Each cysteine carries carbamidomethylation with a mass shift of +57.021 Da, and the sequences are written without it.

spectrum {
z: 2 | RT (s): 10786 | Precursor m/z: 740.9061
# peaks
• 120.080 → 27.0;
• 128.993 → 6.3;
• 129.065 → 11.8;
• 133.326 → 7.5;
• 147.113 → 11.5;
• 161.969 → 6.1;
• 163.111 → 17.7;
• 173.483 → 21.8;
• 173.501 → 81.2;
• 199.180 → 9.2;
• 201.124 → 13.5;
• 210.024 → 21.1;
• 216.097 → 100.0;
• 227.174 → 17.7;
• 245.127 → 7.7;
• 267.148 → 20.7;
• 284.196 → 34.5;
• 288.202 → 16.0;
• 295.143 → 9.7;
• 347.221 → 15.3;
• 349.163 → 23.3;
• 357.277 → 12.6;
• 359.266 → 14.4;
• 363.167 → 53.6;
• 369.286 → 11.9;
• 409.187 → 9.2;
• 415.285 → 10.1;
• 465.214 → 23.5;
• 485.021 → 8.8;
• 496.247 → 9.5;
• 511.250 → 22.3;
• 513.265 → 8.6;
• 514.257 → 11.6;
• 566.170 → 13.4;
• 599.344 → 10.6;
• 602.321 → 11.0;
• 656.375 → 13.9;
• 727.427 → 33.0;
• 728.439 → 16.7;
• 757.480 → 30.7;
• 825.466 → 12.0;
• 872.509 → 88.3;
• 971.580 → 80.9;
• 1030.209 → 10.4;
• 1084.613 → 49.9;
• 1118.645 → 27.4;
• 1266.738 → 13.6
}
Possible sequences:
#1 TNFFVN(deam)GLLDLVK 0.99
Modified residues: deamidation on N6 | Chemical formula: C70H109N15O20 | Calculated monoisotopic mass: 1479.7973 Da | Mass error: +0.2 ppm | Explained intensity: 44% | Bonds covered: 7 of 12 | Protein match: E3 ubiquitin-protein ligase TRIM56 (Trim56, Q80VI1) | Protein positions: 75-87 | Organism: Mus musculus
Fragment matches: 120.080 Imm-F; 147.113 y1; 216.097 b2; 284.196 internal GLL; 359.266 y3; 363.167 b3; 409.187 internal NFF; 757.480 y7; 872.509 y8; 971.580 y9; 1118.645 y10

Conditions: The sample was taken from Mus musculus. Digestion of the proteins employed trypsin. Spectra from Orbitrap Fusion Lumos, fragmentation method HCD.